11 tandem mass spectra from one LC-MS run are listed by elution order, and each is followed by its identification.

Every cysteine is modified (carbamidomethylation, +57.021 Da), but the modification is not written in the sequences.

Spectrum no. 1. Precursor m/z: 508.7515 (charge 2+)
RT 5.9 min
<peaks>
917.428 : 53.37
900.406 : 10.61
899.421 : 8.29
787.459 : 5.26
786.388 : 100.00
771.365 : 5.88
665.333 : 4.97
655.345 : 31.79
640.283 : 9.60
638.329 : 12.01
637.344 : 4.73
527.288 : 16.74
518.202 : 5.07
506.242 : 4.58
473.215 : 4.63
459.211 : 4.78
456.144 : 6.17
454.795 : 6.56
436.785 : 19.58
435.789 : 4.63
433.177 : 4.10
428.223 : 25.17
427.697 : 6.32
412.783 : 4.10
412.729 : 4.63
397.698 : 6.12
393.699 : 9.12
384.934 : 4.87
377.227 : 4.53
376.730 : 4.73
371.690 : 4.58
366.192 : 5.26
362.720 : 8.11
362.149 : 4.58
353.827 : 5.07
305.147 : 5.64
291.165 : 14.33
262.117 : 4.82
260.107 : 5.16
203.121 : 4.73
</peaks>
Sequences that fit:
* VMMQVHGSK: almost certain
What each peak is:
a2: 203.121
internal MQ: 260.107
y3: 291.165
b3: 362.149
y7^2: 393.699
y4: 428.223
y8^2: 459.211
y5: 527.288
y6-18: 637.344
y6-17: 638.329
y6: 655.345
y7: 786.388
y8-18: 899.421
y8-17: 900.406
y8: 917.428

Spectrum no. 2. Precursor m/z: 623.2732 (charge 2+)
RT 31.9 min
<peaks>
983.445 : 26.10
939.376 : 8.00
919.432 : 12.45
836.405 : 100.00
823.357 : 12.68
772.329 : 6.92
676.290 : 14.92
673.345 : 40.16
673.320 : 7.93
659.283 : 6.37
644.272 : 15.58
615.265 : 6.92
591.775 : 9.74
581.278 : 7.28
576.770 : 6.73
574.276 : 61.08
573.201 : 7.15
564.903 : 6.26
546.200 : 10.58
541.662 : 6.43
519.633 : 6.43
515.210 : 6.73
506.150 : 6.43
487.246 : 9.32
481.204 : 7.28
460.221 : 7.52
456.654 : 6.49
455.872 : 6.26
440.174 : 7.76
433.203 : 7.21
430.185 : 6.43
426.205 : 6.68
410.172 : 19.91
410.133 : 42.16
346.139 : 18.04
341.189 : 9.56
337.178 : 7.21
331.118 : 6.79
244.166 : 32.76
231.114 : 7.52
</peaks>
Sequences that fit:
* DFM(ox)YVSQDPK: almost certain
What each peak is:
y2: 244.166
y6^2: 337.178
b3-64: 346.139
b3: 410.133
internal M(ox)YV: 410.172
y4: 487.246
b4: 573.201
y5: 574.276
y6: 673.345
b7-64: 823.357
y7: 836.405
y8: 983.445

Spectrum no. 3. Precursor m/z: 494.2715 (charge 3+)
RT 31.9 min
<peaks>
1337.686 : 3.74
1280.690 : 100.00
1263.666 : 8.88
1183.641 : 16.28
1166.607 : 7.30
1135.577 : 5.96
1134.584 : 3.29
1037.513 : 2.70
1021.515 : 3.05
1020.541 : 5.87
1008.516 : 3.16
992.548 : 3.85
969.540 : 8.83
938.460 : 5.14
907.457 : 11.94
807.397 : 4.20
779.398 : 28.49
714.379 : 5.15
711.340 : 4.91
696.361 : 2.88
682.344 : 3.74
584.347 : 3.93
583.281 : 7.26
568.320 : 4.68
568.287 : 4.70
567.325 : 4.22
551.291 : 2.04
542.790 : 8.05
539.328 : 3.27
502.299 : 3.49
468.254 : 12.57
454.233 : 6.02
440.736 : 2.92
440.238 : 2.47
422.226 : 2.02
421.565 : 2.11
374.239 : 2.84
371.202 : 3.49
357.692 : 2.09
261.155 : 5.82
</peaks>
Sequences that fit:
* VTPVDRVPDQLNK: almost certain
What each peak is:
y2: 261.155
y6^2: 357.692
internal VDR: 371.202
y3: 374.239
internal PVDR: 468.254
y4: 502.299
y9^2: 542.790
internal PVDRV: 567.325
y6-18: 696.361
y6: 714.379
y8: 969.540
y10-17: 1166.607
y10: 1183.641
y11-17: 1263.666
y11: 1280.690

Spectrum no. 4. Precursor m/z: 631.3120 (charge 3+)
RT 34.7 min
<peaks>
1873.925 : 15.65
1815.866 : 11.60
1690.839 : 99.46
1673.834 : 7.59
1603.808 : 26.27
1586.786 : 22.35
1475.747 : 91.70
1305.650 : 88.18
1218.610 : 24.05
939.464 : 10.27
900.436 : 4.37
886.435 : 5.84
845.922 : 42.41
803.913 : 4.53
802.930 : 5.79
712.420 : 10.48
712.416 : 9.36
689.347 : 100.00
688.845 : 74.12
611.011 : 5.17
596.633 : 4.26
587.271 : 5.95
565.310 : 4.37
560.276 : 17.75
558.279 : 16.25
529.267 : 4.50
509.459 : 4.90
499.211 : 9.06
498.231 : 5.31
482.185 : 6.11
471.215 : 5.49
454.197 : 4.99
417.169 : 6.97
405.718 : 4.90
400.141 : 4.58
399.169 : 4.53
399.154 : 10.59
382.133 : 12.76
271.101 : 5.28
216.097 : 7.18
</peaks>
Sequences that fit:
* SNSQVASVYEDPNRLGR: almost certain
What each peak is:
internal SQ: 216.097
b3-18: 271.101
b4-18: 399.154
b4-17: 400.141
b4: 417.169
b5-18: 498.231
b5-17: 499.211
y9^2: 560.276
b6: 587.271
y12^2: 688.845
y12^2 M+1: 689.347
y6: 712.420
y15^2: 845.922
y8-17: 939.464
y10: 1218.610
y11: 1305.650
y13: 1475.747
y14-17: 1586.786
y14: 1603.808
y15: 1690.839

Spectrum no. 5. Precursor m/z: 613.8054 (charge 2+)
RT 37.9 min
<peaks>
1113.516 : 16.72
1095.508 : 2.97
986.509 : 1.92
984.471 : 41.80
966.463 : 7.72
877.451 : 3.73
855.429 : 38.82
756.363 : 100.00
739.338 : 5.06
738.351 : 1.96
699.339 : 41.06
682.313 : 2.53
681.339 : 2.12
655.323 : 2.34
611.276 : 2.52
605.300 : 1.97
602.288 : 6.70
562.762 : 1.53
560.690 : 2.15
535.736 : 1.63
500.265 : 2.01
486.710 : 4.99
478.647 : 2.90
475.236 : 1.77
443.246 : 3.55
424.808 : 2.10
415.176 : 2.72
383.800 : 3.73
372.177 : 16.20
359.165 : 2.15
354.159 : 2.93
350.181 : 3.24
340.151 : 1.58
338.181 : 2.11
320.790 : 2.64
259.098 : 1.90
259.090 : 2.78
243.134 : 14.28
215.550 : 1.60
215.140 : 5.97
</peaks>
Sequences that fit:
* LEEVGPYTYR: almost certain
What each peak is:
a2: 215.140
b2: 243.134
internal EE: 259.090
y2: 338.181
y5^2: 350.181
b3-18: 354.159
b3: 372.177
y4: 602.288
precursor-17^2: 605.300
y5-18: 681.339
y5-17: 682.313
y5: 699.339
y6-18: 738.351
y6-17: 739.338
y6: 756.363
y7: 855.429
y8-18: 966.463
y8: 984.471
y9-18: 1095.508
y9: 1113.516

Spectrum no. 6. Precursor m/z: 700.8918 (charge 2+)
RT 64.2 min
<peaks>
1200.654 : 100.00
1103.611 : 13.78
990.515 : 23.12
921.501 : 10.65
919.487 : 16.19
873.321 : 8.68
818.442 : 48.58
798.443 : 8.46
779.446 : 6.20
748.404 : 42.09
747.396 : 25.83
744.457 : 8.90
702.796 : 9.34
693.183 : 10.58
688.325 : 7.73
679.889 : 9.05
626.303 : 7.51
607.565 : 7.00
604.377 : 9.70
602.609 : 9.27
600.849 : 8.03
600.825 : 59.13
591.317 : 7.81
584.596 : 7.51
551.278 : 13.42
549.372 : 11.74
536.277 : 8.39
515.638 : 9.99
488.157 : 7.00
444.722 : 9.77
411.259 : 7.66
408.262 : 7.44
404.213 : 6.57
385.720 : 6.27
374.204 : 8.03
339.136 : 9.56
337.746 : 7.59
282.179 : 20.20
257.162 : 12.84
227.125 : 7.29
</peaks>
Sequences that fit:
* SIPLATAPVFEQK: almost certain
What each peak is:
y2-18: 257.162
internal PLA: 282.179
y6^2: 374.204
y3: 404.213
b4: 411.259
y4: 551.278
y11^2: 600.825
y6: 747.396
y7: 818.442
y8: 919.487
y9: 990.515
y10: 1103.611
y11: 1200.654

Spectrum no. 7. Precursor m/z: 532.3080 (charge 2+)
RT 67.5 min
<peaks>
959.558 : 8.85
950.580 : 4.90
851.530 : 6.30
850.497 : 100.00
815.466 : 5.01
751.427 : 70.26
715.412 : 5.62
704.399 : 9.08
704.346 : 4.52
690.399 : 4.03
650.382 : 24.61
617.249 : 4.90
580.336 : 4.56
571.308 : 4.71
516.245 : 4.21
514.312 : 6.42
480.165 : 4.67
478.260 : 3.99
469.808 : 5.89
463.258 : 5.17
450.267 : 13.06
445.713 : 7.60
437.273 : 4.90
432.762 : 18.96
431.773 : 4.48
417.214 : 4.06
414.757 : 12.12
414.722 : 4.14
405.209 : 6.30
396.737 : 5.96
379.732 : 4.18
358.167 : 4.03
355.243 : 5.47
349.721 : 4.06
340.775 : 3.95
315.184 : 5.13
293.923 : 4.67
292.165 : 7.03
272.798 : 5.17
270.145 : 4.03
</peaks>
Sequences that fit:
* NVVTSIFGVK: highly likely
What each peak is:
y4: 450.267
y6: 650.382
y7: 751.427
y8: 850.497

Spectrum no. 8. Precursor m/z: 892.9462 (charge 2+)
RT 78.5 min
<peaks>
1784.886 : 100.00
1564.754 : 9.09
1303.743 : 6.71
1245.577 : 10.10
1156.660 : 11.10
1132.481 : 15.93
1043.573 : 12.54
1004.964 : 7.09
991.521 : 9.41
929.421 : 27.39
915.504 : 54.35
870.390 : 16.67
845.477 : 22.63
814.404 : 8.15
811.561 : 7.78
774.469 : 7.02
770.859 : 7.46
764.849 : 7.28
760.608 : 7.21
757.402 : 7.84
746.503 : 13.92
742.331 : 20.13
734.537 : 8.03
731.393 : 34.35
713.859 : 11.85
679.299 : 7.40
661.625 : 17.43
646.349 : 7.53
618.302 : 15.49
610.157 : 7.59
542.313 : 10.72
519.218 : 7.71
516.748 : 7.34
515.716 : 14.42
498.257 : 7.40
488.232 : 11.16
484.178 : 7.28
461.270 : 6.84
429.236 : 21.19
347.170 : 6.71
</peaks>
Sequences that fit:
* DGVGDGQLQALIDQEVK: highly likely
What each peak is:
y5: 618.302
y6: 731.393
b8: 742.331
y14^2: 757.402
b9: 870.390
y8: 915.504
y9: 1043.573
y10: 1156.660
precursor: 1784.886

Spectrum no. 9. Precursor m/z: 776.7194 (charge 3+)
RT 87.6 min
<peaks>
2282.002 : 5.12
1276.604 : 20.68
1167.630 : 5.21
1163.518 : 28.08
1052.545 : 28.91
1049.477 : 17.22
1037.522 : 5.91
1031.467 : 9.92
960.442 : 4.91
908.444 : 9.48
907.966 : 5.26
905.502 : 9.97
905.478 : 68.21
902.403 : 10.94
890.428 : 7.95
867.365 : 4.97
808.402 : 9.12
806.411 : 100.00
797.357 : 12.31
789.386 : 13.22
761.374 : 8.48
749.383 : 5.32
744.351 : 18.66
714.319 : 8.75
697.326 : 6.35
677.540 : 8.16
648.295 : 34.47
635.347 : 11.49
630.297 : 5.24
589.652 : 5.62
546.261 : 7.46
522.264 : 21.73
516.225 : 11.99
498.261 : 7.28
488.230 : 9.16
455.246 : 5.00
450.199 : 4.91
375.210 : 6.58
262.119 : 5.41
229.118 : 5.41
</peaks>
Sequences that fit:
* VEGTEPTTSFNLFVGNLNFNK: almost certain
What each peak is:
b2: 229.118
internal FN: 262.119
internal TSFN: 450.199
a5: 488.230
b5: 516.225
y4: 522.264
y5: 635.347
internal PTTSFN: 648.295
b7: 714.319
y6: 749.383
y7-17: 789.386
b8-18: 797.357
y7: 806.411
b9: 902.403
y8: 905.478
b10-18: 1031.467
b10: 1049.477
y9: 1052.545
b11: 1163.518
b12: 1276.604

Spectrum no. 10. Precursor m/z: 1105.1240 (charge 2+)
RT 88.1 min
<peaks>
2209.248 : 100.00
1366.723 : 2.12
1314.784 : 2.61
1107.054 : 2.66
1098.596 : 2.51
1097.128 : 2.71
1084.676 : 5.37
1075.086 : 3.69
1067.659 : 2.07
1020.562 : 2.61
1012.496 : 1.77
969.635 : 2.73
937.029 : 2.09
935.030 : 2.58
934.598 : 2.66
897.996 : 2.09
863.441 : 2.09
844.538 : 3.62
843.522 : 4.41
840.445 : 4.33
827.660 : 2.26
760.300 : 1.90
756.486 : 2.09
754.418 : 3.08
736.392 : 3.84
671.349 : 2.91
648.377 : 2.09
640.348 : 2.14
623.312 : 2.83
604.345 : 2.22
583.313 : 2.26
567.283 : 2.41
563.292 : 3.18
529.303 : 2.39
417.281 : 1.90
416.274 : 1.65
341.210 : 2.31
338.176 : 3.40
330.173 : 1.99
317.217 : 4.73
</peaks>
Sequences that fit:
* AVGIQGNLSGDLLQSGGLLVVAK: highly likely
What each peak is:
y3: 317.217
b4: 341.210
b7-17: 623.312
b7: 640.348
y13-17^2: 648.377
b8-17: 736.392
y8: 756.486
b9: 840.445
y9: 843.522
y19^2: 935.030
b11: 1012.496
y11-17: 1067.659
y11: 1084.676
b14: 1366.723
precursor: 2209.248

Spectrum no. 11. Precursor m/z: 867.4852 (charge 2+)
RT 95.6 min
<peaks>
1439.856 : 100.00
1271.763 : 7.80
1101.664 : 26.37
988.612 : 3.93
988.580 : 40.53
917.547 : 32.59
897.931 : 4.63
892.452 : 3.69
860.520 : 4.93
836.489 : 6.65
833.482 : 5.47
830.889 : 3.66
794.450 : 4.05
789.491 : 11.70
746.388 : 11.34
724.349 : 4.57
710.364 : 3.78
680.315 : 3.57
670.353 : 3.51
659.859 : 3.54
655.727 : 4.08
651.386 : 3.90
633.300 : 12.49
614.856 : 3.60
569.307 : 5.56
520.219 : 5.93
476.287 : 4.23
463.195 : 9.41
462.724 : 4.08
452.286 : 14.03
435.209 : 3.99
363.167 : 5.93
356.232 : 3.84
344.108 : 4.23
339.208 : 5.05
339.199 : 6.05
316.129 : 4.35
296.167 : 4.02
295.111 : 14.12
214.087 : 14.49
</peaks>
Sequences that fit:
* FM(ox)PAGLIAGASLLMVVK: almost certain
What each peak is:
b2: 295.111
internal M(ox)PA: 316.129
internal PAGL: 339.199
internal PAGLI: 452.286
b4: 463.195
y4: 476.287
b5: 520.219
b6-64: 569.307
b6: 633.300
b7: 746.388
y7: 789.491
y8: 860.520
y9: 917.547
y10: 988.580
y11: 1101.664
y13: 1271.763
y15: 1439.856

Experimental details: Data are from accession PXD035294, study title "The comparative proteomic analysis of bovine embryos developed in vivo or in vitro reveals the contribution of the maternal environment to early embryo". The biological material was derived from Bos taurus. The study compares the proteome of bovine embryos developed in vivo (recovered from superovulated, inseminated donors) with embryos produced in vitro, to assess the maternal contribution to early development. Pools of 4 grade-1 embryos at five stages (4-6 cell, 8-12 cell, morula, compact morula, blastocyst) were analysed by label-free quantitative nanoLC-MS/MS, with 3-4 pools per origin and stage. The sample was digested using trypsin. The peptides were measured on timsTOF.